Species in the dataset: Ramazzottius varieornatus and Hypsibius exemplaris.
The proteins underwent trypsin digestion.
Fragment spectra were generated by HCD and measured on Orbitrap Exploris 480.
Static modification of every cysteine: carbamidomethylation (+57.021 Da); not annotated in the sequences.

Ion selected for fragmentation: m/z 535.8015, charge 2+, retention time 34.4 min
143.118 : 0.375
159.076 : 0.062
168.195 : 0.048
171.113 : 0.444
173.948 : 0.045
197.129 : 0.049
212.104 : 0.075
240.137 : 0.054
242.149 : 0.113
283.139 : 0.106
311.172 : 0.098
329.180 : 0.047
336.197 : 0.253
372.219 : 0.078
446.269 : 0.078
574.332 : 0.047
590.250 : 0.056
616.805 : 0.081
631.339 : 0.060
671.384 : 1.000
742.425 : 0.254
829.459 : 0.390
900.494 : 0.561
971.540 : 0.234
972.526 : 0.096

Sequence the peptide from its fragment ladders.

Precursor (2+) at m/z 535.8015: neutral mass 1069.588 Da.

Starting from water plus a proton (19.018), the y series reads from the C-terminus:
y ion 446.269: +427.251 = a stretch that the mass alone does not identify
y ion 574.332: +128.063 = Q
y ion 671.384: +97.052 = P
y ion 742.425: +71.041 = A
y ion 829.459: +87.034 = S
y ion 900.494: +71.035 = A
y ion 971.540: +71.046 = A
MH+ - last y ion: 99.06 = V

b ladder, read from the N-terminal end, beginning with a proton (1.007):
b2 171.113: +170.106 = possibly A + V, or G + L/I (order not shown)
b3 242.149: +71.036 = A
b4 329.180: +87.031 = S

From these steps alone: VAASAPQ[427.251 Da].

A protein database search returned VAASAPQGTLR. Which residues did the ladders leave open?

GTLR accounts for the 427.251 gap (calc. 427.254).
Total: 1069.588 Da calculated, 1069.588 Da from the precursor.

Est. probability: 0.99
Peak annotations:
- y6, 671.38
- y9, 900.49
- b2, 171.11
- y8, 829.46
- a2, 143.12
- y7, 742.43
- y6^2, 336.20
- y10, 971.54
- b3, 242.15
- internal-PQG, 283.14
- b4-H2O, 311.17
- y4, 446.27
- y3-NH3, 372.22
- internal-AS, 159.08
- y5, 574.33
- b4, 329.18